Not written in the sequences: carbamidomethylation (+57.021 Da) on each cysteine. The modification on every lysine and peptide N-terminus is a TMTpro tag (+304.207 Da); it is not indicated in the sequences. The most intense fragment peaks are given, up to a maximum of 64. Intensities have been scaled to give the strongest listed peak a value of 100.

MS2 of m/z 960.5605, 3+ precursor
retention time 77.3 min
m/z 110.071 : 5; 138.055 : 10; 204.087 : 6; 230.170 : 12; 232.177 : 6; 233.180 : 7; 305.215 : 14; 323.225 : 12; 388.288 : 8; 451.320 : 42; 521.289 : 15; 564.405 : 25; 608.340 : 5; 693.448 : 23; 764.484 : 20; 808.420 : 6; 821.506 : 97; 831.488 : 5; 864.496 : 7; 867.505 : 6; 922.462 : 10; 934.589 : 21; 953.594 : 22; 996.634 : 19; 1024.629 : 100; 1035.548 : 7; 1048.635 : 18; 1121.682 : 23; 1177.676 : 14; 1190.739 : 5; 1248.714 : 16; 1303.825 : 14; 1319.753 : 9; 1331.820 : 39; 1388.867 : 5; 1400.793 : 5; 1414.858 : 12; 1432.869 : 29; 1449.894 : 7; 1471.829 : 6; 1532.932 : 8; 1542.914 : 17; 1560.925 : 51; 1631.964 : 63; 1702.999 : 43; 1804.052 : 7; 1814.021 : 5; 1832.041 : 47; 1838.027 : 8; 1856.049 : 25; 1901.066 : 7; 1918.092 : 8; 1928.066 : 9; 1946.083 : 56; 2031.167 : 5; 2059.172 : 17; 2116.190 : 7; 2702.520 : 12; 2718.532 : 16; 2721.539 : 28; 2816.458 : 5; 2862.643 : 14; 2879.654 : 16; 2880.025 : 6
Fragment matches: {"y1 +K": 451.32, "y2 +L": 564.41, "y3 +E": 693.45, "y4 +A": 764.48, "y5 +G": 821.51, "y6 +I": 934.59, "y7 +N": 1048.64, "y8 +E": 1177.68, "y9 +A": 1248.71, "y10 +A": 1319.75, "y15": 1856.05, "b2 +TD": 521.29, "b3 +K": 953.59, "b4 +A": 1024.63, "b5 +P": 1121.68, "b7 +PL": 1331.82, "b8 +T": 1432.87, "b9 +Q": 1560.93, "b10 +A": 1631.96, "b11 +A": 1703.00, "b12 +E": 1832.04, "b13 +N": 1946.08, "b14 +I": 2059.17, "b15 +G": 2116.19, "y15-H2O": 1838.03, "b8-H2O": 1414.86, "b9-H2O": 1542.91, "b12-H2O": 1814.02, "b13-H2O": 1928.07, "a4": 996.63, "a7": 1303.83, "a9": 1532.93, "a12": 1804.05, "a13": 1918.09, "a14": 2031.17, "precursor": 2879.65, "internal PPLTQA": 608.34, "intact tag": 305.22}
First choice: TDKAPPLTQAAENIGAELK, near certain, 99%
Mods: only the fixed ones; Calculated monoisotopic mass: 2878.6586 Da; Mass error: +0.4 ppm; Stretches of unproven order: T1-D2, P6-L7

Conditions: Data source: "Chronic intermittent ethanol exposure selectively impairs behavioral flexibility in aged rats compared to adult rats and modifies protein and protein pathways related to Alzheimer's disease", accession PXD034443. Species of origin: Rattus norvegicus. The sample: material: hippocampus; time: aged (70 weeks old at start); tmt mix: ethanol gavage and water gavage rats; fraction: 4. The peptides result from digestion with trypsin. Note that the instrument was Q Exactive HF.